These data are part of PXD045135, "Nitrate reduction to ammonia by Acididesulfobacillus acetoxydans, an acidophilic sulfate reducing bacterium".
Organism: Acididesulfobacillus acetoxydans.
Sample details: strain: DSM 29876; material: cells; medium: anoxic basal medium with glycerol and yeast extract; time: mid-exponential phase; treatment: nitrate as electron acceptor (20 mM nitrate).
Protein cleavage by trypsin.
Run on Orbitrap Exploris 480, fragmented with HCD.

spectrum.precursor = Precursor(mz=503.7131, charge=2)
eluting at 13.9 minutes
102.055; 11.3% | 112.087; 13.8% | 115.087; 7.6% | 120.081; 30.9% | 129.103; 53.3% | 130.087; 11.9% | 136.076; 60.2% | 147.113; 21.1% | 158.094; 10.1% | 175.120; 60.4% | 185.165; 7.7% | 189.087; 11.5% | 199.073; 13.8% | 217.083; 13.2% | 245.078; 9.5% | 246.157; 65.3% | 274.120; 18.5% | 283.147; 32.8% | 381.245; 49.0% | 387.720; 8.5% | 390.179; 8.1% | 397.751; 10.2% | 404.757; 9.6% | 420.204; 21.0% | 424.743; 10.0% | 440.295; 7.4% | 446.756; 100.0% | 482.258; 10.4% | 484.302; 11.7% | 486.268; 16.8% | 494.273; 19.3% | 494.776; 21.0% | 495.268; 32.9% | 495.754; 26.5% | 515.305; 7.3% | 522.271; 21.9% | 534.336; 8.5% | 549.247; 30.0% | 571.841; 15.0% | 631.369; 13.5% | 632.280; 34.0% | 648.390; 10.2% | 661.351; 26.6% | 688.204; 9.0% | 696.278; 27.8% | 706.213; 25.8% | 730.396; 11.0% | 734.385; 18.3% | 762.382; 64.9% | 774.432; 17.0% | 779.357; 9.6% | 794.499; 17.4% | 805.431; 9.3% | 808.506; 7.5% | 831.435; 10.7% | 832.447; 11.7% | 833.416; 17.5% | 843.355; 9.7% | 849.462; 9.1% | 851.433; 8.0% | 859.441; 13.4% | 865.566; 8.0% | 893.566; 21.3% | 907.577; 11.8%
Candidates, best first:
* YFM[+15.9949]EGMGR: 99%
PTMs: oxidation on M3; Monoisotopic mass: 1005.4048 Da; Precursor error: +6.8 ppm; Matched intensity: 27%; Order taken from the database: G5-G7
What each peak is:
102.055	E immonium
112.087	R-NH3 immonium
120.081	F immonium
136.076	Y immonium
158.094	y1-NH3
175.120	y1
283.147	a2
420.204	y4
549.247	y5
632.280	y6-CH4SO
696.278	y6
779.357	y7-CH4SO
843.355	y7
Probable co-eluting peptide: DTLRFEAR (2+), giving b2 217.083, y2 246.157, b4 486.268, y4 522.271, b6 762.382, b7 833.416